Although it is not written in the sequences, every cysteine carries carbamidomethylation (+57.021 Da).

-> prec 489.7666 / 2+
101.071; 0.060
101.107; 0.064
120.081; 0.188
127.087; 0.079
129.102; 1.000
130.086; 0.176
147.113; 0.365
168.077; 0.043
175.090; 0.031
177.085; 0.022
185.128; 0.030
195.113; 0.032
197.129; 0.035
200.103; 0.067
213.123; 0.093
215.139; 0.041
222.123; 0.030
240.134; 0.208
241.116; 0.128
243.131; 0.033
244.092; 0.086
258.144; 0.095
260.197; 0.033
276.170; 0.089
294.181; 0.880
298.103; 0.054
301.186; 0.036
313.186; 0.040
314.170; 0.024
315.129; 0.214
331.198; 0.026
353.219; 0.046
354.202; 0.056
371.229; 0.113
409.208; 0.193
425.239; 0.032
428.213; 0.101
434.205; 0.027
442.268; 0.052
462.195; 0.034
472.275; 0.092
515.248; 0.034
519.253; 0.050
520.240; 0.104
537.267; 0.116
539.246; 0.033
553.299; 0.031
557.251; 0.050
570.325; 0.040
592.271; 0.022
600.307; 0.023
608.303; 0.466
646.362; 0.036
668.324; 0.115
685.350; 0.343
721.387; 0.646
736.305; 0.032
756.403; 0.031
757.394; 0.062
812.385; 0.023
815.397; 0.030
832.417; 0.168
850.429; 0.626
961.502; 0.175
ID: EKLAENFK
Confidence: likely, 75%
Peak identities: {"y1-H2O": 129.102, "y2": 294.181, "y6": 721.387, "y5": 608.303, "y1": 147.113, "b6": 685.350, "internal-AEN": 315.129, "b2-H2O": 240.134, "immonium F": 120.081, "y1-NH3": 130.086, "b7": 832.417, "b2-NH3": 241.116, "y4": 537.267, "b6-NH3": 668.324, "b3": 371.229, "y4-NH3": 520.240, "internal-LAEN": 428.213, "b2": 258.144, "b4-NH3++": 213.123, "y2-H2O": 276.170, "internal-EN": 244.092, "immonium K": 101.107, "b3-NH3": 354.202, "b4": 442.268, "y4-H2O": 519.253, "b3-H2O": 353.219, "internal-AENF": 462.195, "b5-H2O": 553.299, "internal-LA": 185.128, "b7-NH3": 815.397, "internal-LAE": 314.170}

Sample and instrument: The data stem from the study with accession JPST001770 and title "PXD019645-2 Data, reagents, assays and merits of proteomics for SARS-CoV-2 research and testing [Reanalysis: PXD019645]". Digestion: trypsin. Spectra from Orbitrap Fusion Lumos.